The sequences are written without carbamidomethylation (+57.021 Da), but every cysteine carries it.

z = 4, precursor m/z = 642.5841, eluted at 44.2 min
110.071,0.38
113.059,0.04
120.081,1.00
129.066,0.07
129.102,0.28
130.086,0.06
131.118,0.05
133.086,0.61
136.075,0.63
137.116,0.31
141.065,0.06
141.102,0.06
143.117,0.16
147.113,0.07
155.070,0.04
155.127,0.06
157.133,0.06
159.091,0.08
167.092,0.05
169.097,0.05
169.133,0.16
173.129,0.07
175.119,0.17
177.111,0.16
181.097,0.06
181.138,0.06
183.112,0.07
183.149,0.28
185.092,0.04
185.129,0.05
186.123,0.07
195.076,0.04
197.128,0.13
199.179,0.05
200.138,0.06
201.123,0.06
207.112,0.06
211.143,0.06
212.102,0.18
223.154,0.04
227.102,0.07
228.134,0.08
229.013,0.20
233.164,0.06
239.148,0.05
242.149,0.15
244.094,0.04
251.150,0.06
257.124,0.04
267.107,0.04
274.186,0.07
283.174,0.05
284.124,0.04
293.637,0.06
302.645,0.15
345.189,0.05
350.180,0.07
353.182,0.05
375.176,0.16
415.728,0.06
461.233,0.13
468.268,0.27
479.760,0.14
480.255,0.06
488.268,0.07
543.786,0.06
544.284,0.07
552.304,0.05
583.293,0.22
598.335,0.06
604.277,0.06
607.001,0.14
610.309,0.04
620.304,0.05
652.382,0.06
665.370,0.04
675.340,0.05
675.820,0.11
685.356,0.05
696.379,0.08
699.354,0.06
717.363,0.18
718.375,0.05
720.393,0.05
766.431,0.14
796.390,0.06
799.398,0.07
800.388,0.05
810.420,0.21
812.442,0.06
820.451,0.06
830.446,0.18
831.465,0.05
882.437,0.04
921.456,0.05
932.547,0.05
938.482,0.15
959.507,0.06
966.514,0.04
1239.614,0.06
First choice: HLHESLLQQLQDSVQNLDGHVR selected as M+1
Reliability: 90%
Mods: none
Formula: C109H176N36O36
Bond coverage: 14 of 21
Observed mass: 2566.307 Da (M+1 peak)
Fragment annotation: 110.071 (imm H); 468.268 (y4); 583.293 (y5); 810.420 (y7); 717.363 (b6); 830.446 (b7); 175.119 (y1); 938.482 (y8); 302.645 (b5^2+); 479.760 (b8^2+); 461.233 (y8-17^2+); 675.820 (y12-17^2+); 696.379 (y6); 544.284 (b9^2+ M+1); 350.180 (b6-18^2+); 274.186 (y2); 251.150 (b2); 699.354 (b6-18); 796.390 (y14-17^2+); 293.637 (b5-18^2+); 543.786 (b9^2+); 604.277 (b5); 812.442 (b7-18); 1239.614 (y11); 415.728 (b7^2+); 921.456 (y8-17); 620.304 (y11^2+); 675.340 (y12-18^2+); 223.154 (a2)

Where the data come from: Biological source: Homo sapiens. Spectra were acquired by HCD fragmentation.